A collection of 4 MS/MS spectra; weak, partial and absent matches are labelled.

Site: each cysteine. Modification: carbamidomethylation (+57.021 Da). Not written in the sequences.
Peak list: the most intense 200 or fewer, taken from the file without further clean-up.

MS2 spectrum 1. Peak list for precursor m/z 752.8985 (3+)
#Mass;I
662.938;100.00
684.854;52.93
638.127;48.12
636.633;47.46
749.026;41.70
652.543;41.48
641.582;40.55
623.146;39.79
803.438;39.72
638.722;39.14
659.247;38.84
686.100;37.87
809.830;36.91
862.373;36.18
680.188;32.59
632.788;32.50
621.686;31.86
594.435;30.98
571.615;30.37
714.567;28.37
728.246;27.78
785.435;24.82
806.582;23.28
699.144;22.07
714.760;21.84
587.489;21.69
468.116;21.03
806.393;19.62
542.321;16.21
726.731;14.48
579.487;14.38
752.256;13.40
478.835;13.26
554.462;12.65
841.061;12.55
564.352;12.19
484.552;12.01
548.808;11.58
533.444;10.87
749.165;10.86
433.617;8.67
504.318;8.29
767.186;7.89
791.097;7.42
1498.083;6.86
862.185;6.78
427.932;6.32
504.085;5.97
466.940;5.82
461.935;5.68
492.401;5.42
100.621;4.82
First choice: none found
Precursor neutral mass: 2255.674 Da

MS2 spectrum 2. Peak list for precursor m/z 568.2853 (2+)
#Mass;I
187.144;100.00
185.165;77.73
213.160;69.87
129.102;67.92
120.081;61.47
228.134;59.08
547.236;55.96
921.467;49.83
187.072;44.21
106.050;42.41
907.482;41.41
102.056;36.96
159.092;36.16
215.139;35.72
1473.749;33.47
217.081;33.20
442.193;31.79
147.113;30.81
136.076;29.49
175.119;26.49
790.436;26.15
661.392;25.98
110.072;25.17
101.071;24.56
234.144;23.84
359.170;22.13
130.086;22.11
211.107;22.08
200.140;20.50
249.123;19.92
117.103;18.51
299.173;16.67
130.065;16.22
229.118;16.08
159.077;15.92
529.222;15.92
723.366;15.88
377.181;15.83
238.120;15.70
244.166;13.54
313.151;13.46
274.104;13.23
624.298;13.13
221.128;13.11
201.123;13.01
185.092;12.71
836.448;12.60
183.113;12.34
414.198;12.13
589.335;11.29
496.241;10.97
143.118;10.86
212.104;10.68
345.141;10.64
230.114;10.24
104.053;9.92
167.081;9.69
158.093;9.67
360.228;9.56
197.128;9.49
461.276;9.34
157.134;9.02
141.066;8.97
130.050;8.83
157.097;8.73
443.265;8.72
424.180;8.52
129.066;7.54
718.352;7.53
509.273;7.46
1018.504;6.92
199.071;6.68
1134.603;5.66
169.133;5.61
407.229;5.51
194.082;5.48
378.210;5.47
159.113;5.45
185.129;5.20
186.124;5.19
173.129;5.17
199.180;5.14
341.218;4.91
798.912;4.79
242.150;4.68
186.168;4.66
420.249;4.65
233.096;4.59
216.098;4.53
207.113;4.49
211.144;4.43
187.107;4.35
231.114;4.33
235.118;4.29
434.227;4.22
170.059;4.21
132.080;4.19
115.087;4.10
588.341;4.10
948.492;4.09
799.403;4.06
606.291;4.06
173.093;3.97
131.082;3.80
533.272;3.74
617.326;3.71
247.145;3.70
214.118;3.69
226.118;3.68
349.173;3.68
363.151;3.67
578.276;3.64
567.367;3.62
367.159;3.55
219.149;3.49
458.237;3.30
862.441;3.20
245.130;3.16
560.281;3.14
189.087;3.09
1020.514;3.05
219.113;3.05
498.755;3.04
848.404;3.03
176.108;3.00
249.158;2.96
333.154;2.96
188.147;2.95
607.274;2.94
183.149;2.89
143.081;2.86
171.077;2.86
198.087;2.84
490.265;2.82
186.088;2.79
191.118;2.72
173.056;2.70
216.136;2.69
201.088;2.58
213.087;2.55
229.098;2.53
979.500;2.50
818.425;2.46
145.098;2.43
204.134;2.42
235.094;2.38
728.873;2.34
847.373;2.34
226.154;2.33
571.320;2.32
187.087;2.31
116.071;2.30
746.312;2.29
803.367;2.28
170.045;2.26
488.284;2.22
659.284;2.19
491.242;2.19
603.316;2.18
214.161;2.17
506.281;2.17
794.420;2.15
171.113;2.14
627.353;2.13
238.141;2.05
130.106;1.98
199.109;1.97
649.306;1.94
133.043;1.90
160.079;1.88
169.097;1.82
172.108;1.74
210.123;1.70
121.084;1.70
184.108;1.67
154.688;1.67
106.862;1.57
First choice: IVFTQPSAGES, probability 75%
Precursor neutral mass: 1134.556 Da
Ions assigned:
101.071  Q immonium
102.056  E immonium
106.050  y1
120.081  F immonium
121.084  F immonium iso1
185.165  a2
186.168  a2 iso1
198.087  int. SAG-H2O
213.160  b2
214.161  b2 iso1
216.098  int. SAG
217.081  y2-H2O
235.094  y2
274.104  y3-H2O
313.151  int. QPS
345.141  y4-H2O
359.170  int. FTQ-H2O
360.228  b3
363.151  y4
377.181  int. FTQ
414.198  int. TQPS
442.193  int. PSAGE
443.265  b4-H2O
461.276  b4
529.222  y6-H2O
547.236  y6
571.320  b5-H2O
589.335  b5

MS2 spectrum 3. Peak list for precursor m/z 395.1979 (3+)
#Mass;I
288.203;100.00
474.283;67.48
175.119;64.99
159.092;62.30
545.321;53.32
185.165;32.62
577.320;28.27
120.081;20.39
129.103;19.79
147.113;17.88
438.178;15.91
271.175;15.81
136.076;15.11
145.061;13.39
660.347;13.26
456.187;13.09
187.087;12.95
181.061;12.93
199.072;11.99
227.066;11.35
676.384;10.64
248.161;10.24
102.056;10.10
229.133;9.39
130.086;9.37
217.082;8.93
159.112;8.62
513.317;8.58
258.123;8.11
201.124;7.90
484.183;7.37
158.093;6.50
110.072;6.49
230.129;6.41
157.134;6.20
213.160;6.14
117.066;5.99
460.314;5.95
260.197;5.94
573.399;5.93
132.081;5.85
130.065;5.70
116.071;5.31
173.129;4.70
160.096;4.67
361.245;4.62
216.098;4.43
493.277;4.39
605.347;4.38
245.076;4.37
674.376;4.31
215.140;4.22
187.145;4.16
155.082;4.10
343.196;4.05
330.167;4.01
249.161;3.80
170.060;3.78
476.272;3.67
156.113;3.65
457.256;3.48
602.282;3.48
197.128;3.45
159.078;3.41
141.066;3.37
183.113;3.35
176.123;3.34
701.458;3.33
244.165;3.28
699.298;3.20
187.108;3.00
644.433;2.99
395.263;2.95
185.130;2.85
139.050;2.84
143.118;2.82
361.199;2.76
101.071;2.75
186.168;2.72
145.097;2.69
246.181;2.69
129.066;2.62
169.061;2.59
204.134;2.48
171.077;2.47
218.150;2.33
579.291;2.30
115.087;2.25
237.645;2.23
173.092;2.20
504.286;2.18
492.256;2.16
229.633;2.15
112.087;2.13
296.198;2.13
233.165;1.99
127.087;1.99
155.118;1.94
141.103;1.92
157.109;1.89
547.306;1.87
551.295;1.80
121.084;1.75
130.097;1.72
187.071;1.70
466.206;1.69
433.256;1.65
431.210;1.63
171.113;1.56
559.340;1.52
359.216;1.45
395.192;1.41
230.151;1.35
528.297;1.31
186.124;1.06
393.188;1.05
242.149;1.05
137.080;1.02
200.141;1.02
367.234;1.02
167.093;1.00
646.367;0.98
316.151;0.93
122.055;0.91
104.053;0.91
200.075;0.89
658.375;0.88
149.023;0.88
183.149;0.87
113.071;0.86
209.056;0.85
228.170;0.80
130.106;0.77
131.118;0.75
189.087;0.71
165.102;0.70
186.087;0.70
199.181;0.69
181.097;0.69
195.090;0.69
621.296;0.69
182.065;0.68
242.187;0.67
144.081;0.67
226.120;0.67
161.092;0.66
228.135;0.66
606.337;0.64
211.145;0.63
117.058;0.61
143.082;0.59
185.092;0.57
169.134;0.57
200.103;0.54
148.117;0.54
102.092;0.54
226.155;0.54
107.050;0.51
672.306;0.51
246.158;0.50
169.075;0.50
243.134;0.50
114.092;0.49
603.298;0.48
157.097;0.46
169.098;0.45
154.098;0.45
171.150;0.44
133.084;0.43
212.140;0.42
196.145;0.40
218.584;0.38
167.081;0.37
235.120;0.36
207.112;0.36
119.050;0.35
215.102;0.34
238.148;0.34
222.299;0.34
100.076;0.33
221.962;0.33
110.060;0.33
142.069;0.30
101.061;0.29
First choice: unidentified
Precursor neutral mass: 1182.572 Da

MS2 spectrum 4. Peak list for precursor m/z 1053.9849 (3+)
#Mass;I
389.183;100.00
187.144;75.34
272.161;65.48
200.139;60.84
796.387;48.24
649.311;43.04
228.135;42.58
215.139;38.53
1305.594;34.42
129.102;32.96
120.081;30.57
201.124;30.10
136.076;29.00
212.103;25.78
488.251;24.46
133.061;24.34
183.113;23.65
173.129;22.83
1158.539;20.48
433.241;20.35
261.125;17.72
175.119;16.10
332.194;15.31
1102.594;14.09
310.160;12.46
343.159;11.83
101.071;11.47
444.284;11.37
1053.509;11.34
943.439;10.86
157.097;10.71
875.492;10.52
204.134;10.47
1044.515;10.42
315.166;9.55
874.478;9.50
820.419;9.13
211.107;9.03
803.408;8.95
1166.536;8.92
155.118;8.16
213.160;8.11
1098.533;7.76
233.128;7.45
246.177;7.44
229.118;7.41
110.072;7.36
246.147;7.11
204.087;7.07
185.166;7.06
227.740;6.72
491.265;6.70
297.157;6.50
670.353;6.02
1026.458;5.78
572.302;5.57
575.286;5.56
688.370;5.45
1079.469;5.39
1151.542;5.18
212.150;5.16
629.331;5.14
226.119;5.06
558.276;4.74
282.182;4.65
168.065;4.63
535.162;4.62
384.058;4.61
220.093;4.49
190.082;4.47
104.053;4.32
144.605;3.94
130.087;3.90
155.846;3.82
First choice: unidentified
Precursor neutral mass: 3158.933 Da

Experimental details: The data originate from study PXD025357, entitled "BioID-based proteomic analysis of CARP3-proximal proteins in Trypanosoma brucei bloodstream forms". The sample originates from Trypanosoma brucei. The digest was prepared with trypsin. MS/MS acquired on Q Exactive. Fragment m/z values are singly charged equivalents where a charge could be assigned, and as recorded otherwise.